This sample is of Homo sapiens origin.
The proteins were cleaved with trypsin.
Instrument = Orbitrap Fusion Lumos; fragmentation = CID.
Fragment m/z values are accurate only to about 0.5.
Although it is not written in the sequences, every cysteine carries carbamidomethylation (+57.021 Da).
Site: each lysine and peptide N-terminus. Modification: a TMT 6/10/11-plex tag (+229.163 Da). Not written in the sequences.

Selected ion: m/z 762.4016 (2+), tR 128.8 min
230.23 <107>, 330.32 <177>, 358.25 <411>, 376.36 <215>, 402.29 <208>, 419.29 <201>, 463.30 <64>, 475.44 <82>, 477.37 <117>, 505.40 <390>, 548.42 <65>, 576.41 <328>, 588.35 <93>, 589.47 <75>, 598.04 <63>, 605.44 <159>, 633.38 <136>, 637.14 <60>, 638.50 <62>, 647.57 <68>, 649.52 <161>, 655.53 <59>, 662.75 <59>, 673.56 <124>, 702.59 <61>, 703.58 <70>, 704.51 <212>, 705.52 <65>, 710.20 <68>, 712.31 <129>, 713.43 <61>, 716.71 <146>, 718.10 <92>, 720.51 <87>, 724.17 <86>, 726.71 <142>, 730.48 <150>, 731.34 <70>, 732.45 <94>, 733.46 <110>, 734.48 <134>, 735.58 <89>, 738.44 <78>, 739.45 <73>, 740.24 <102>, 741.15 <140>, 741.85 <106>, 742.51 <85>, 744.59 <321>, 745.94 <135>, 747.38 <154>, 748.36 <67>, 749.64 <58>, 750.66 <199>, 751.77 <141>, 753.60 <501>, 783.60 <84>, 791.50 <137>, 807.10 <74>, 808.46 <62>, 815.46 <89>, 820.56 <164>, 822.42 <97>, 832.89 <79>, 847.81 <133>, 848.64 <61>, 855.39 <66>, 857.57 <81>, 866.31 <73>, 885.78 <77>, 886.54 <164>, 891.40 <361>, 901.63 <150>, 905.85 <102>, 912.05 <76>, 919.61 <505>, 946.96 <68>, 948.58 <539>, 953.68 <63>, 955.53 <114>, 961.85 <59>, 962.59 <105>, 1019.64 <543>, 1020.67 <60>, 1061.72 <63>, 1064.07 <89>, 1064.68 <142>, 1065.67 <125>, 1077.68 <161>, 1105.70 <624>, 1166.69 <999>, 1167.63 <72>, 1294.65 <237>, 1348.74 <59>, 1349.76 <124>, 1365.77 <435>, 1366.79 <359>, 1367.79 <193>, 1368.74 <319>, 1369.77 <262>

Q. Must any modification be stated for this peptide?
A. The answer is no.

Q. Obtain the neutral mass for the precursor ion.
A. 1522.789 Da, found by subtracting 1.00728 from the m/z and multiplying the difference by 2.

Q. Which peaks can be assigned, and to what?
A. 330.32 -> a1, 358.25 -> b1, 402.29 -> y3-NH3, 419.29 -> y3, 477.37 -> a2, 505.40 -> b2, 548.42 -> a3, 576.41 -> b3, 605.44 -> y4, 633.38 -> b4, 704.51 -> b5, 705.52 -> b5 isotope, 733.46 -> y5, 753.60 -> precursor-H2O++, 791.50 -> b6, 820.56 -> y6, 891.40 -> y7, 901.63 -> b7-H2O, 919.61 -> b7, 948.58 -> y8, 1019.64 -> y9, 1020.67 -> y9 isotope, 1077.68 -> a8, 1105.70 -> b8, 1166.69 -> y10, 1167.63 -> y10 isotope, 1349.76 -> b10

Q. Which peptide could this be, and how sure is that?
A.
  QFAGASQWPFR 99%

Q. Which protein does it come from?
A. Transcription factor Gibbin (AHDC1, Q5TGY3), residues 1101 to 1111.

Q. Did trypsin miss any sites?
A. Missed sites: 0.